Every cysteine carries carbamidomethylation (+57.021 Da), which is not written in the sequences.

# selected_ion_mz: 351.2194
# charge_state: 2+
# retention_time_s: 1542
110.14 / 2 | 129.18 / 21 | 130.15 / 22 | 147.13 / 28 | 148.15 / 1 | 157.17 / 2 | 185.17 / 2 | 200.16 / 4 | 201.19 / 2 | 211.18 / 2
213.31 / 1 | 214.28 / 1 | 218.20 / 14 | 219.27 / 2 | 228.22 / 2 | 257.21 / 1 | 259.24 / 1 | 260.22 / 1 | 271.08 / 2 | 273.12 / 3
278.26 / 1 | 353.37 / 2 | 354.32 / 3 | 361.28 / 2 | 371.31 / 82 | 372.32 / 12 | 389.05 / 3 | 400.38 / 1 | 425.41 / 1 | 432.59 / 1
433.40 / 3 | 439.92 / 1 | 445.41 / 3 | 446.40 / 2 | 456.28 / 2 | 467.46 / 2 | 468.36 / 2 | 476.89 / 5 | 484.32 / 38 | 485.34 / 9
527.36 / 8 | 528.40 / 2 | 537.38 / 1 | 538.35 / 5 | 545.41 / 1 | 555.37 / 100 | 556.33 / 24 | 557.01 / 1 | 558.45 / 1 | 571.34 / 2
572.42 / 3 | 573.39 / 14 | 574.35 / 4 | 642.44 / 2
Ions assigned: 147.13 (y1 +K), 218.20 (y2 +A), 445.41 (y4 +NI), 573.39 (y6 +AG), 371.31 (b4), 484.32 (b5 +I), 555.37 (b6 +A), 129.18 (y1-H2O), 130.15 (y1-NH3), 353.37 (b4-H2O), 354.32 (b4-NH3), 538.35 (b6-NH3), 527.36 (a6), 372.32 (b4 isotope), 574.35 (y6 isotope)
Likeliest peptide: KAGNIAK
Confidence: tentative
Could also be: KAGNLAK - tentative
Leucine and isoleucine cannot be told apart here.
Observed mass: 700.424 Da

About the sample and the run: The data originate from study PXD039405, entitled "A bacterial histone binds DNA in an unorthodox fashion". Conditions of this sample: organism: Bdellovibrio bacteriovorus; material: cells; extract: sucrose gradient top fraction (soluble cytosolic proteins); method: LTQ Orbitrap Velos, CID, 120 min stepped gradient. Enzymatic digestion was performed using trypsin. Fragmentation method: CID. The fragment scans are low resolution (about ±0.5 m/z).